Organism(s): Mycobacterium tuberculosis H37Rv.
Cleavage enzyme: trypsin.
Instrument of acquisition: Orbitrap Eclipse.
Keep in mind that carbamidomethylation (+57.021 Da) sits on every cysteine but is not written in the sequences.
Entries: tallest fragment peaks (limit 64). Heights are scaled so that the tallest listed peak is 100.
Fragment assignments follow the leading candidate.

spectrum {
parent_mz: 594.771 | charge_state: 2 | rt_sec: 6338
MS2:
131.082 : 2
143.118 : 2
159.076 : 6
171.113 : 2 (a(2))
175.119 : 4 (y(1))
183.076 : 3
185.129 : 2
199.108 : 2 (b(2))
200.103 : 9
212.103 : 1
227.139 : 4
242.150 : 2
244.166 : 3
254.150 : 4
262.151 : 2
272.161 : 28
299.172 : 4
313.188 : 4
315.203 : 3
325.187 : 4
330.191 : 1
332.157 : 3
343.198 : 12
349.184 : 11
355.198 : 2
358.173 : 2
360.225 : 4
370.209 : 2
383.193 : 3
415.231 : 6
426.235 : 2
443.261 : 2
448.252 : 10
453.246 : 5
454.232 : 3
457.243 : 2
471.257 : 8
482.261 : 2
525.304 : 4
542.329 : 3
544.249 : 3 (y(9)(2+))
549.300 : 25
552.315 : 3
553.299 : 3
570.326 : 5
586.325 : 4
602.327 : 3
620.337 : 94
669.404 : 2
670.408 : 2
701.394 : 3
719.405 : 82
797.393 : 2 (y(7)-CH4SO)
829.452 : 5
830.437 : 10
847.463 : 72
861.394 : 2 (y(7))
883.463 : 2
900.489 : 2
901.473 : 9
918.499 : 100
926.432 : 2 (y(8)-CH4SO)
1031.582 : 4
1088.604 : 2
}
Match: TPEAM[Oxidation]FSYAR
Confidence: 90%
Modified residues: oxidation on M5
Formula: C52H77N13O17S
Share of listed intensity explained: 3%
Backbone bonds with an ion: 4 of 9
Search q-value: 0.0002
Species: Mycobacterium tuberculosis
Stretches of unproven order: A4-A9